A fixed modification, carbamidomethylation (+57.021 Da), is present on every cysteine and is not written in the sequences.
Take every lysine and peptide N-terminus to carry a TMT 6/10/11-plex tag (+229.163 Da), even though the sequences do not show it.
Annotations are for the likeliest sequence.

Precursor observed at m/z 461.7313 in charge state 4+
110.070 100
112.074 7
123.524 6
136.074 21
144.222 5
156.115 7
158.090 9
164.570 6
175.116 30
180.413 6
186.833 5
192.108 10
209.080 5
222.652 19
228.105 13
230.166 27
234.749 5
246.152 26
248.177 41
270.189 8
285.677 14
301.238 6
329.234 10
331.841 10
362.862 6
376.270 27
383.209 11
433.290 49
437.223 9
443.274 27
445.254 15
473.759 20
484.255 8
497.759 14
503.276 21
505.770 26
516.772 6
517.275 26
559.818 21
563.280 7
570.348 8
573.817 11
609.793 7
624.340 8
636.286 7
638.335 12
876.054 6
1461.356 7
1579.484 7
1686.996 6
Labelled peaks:
110.07 immonium H
175.12 y(1)
230.17 intact tag
443.27 b(2)
246.15 y(2)
505.77 y(8)++
383.21 y(3)
329.23 b(1)
192.11 y(3)++
158.09 y(1)-NH3
484.26 y(4)
563.28 y(9)++
301.24 a(1)
Possible peptides:
* VNM[Oxidation]EDLREQTHAR, confident, 99%
Molecular formula: C72[13C]4H127N24[15N]O26S; Calculated mass: 1842.9209 Da; Precursor mass error: -13.4 ppm; Share of listed intensity explained: 39%; Backbone bonds with an ion: 8 of 12; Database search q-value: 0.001; Observed mass: 1842.896 Da

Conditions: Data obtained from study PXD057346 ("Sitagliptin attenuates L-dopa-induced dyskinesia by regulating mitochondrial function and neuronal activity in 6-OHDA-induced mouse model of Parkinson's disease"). Species of origin: Mus musculus. The sample: run type: fraction series; material: striatum; mixed conditions: vehicle + L-dopa and sitagliptin + L-dopa; fraction: fraction 01. The protease here was trypsin. Mass spectrometer Orbitrap Exploris 240, fragmentation HCD.